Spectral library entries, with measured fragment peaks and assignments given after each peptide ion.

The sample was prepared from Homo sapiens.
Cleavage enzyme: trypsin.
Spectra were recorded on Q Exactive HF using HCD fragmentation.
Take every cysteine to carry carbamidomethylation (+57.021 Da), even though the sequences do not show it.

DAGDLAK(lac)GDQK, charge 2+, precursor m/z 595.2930
201.124/22
229.119/34
235.109/15
239.095/12
240.136/11
241.095/11
244.091/12 = b3
258.145/16 = y2-NH3
275.173/18 = y2
285.011/36
286.010/18
287.007/31
299.063/25
301.060/13
355.069/62
357.068/100
359.118/30 = b4
392.182/27 = b8-NH3++
420.992/14
444.211/10 = int AK(lac)GD
447.220/37 = y4
543.356/10
584.695/12
647.335/36 = y5
670.390/14
673.658/10
718.374/45 = y6
831.461/16 = y7
1003.516/19 = y9
Match probability: 90%